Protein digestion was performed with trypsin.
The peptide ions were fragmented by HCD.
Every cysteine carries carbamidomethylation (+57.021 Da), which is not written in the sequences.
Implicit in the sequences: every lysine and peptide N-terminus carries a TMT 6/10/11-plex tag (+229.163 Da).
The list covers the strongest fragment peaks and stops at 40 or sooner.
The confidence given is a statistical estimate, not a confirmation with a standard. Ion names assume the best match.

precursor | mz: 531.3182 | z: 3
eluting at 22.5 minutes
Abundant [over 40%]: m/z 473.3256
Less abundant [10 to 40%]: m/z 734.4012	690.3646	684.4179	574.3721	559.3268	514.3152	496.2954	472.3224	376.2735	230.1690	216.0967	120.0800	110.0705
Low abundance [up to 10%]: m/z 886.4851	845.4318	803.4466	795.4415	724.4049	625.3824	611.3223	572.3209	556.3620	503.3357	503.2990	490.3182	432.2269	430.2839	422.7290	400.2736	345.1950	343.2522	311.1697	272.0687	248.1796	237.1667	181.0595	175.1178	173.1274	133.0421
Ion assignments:
175.1178  y1 +R
496.2954  y4 +HAL
611.3223  y5 +D
724.4049  y6 +L
795.4415  y7 +A
400.2736  b2 +GL
514.3152  b3 +N
684.4179  b5 +LG
110.0705  imm H
230.1690  whole tag
Possible identities:
#1 GLNLGLALDHALR, very high, 98%
PTMs: only the fixed ones
Monoisotopic mass: 1590.9409 Da
Precursor error: -5.1 ppm
Explained intensity: 29%
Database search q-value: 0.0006
Residues whose order the peaks leave open: G1-L2, L4-G5, H10-L12